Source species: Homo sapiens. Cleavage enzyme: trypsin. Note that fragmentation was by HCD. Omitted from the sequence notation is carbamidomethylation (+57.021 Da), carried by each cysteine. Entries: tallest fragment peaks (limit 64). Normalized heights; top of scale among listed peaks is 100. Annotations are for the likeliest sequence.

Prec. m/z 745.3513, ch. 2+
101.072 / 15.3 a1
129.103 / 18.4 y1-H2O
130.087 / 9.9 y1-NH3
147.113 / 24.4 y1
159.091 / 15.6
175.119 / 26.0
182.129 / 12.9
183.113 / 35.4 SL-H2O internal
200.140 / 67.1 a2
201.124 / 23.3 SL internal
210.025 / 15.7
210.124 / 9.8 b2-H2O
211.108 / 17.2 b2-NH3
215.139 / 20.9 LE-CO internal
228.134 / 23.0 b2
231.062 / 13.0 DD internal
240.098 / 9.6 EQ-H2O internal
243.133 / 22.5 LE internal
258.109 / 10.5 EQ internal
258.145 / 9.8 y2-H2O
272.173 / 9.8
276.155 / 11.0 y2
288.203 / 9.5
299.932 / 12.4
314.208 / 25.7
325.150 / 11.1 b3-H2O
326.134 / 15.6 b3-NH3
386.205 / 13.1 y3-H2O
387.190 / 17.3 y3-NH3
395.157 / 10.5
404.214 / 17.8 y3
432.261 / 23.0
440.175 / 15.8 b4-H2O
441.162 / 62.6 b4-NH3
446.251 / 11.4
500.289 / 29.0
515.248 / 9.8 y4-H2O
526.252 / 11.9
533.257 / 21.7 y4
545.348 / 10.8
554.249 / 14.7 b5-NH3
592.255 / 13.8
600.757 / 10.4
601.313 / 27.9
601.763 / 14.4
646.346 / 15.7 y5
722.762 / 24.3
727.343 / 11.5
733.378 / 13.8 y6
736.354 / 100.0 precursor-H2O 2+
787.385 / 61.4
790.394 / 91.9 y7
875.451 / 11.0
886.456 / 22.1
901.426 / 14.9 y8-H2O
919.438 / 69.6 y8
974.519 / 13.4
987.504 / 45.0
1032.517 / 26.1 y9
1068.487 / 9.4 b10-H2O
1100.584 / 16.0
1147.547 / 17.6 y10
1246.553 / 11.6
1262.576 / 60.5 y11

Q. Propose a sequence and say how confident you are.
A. QVDDLEGSLEQEK
Confidence: 0.90

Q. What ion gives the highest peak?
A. Ion precursor-H2O 2+ is the peak at m/z 736.354: the whole peptide after loss of water.